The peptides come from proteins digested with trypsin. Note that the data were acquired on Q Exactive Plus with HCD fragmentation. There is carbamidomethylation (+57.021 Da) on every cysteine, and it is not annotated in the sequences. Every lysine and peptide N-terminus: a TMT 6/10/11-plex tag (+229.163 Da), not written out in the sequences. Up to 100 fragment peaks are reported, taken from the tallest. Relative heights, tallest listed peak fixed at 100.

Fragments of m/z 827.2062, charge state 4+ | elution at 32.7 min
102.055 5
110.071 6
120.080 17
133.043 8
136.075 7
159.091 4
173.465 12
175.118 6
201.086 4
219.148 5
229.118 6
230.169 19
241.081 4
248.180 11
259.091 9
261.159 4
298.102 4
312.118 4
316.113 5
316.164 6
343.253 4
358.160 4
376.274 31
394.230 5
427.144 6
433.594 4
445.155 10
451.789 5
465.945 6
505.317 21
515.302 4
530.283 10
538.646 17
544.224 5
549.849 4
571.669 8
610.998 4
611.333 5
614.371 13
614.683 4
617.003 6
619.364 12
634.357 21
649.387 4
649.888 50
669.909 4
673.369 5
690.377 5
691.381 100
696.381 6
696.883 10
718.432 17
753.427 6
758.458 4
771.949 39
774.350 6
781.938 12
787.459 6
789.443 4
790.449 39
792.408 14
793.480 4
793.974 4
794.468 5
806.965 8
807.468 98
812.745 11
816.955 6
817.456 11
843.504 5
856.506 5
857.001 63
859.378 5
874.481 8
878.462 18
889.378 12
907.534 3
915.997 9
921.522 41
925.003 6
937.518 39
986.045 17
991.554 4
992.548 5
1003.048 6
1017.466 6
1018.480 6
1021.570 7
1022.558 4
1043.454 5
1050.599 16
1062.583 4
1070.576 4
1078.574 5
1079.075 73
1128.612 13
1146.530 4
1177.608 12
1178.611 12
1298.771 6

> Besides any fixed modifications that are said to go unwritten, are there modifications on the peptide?
No.

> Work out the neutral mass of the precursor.
3304.796 Da; that is (m/z − 1.00728) times 4.

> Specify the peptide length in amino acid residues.
24 residues in total.

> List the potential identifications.
VSEKPVEAPFAVEEADVIFVGEEK, 99%

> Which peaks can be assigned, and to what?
{"immonium E": 102.055, "immonium F": 120.080, "EA internal": 201.086, "VE internal": 229.118, "cleaved tag": 230.169, "EE-H2O internal": 241.081, "EE internal": 259.091, "IF internal": 261.159, "EAD-H2O internal": 298.102, "EAD internal": 316.113, "APF internal": 316.164, "VEE internal": 358.160, "y1": 376.274, "EEAD internal": 445.155, "b4²⁺": 451.789, "y2": 505.317, "b6²⁺": 549.849, "b7²⁺": 614.371, "y3": 634.357, "b8²⁺": 649.888, "y4-H2O": 673.369, "y4": 691.381, "b10²⁺": 771.949, "y5": 790.449, "b11²⁺": 807.468, "b12²⁺": 857.001, "b13²⁺": 921.522, "y6": 937.518, "b14²⁺": 986.045, "b15²⁺": 1021.570, "y7": 1050.599, "b16²⁺": 1079.075, "b17²⁺": 1128.612, "b8": 1298.771}

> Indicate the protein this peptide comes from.
Sulfite reductase [NADPH] flavoprotein component-like protein (CTHT_0043350, G0S8T8, Chaetomium thermophilum), residues 449 to 472.

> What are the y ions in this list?
y1, y2, y3, y4, y5, y6 and y7.

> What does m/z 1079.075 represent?
m/z 1079.075 is labelled b16²⁺, which refers to the first 16 residues (VSEKPVEAPFAVEEAD), charge 2+.